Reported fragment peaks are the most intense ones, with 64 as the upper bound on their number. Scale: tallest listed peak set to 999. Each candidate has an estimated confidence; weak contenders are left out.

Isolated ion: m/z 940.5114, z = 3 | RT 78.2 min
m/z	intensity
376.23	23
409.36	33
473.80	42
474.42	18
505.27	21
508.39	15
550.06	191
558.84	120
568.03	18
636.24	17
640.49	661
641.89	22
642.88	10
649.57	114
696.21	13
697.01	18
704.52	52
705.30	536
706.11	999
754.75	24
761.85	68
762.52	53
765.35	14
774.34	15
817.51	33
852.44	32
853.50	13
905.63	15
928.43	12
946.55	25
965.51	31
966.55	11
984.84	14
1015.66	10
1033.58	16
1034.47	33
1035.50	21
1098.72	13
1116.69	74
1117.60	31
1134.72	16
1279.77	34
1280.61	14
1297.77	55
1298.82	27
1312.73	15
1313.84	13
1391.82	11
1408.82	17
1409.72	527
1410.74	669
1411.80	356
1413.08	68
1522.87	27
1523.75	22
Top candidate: [+229.1629]-ILTFLESTYIPPSYISEMEK[+229.1629] [high]
Mods: a TMT 6/10/11-plex tag on the N-terminus and a TMT 6/10/11-plex tag on K20; Molecular formula: C126[13C]8H209N23[15N]2O38S; Calculated mass: 2818.5120 Da; Precursor error: +0.1 ppm; Species: Homo sapiens; Observed mass: 2818.512 Da; Order not shown by the fragments: I1-F4, T8-Y9, P11-Y14, S16-M18
Annotation:
376.23  y1
409.36  b5^2
473.80  b6^2
505.27  y2
558.84  b8-H2O^2
649.57  b9^2
704.52  b4
705.30  y10^2
706.11  b10^2
761.85  y11^2
817.51  b5
852.44  y5
853.50  y5 isotope
946.55  b6
965.51  y6
966.55  y6 isotope
1033.58  b7
1116.69  b8-H2O
1117.60  b8-H2O isotope
1279.77  b9-H2O
1280.61  b9-H2O isotope
1297.77  b9
1298.82  b9 isotope
1409.72  y10
1410.74  b10
1411.80  b10 isotope
1522.87  y11
1523.75  y11 isotope

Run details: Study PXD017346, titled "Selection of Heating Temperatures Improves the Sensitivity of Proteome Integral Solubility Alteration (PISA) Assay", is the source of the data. Sample organism: Homo sapiens. Lysates reduced (TCEP), alkylated (iodoacetamide), SP3 on-bead Lys-C/trypsin digestion, TMT labelling, pooling, high-pH reversed-phase fractionation into 24 fractions; LC-MS/MS with FAIMS on Orbitrap Fusion. Sample details: material: cell line lysate. Digestion was done with trypsin. Spectra were recorded on Orbitrap Fusion using CID fragmentation. Expect fragment mass errors of up to 0.5 m/z.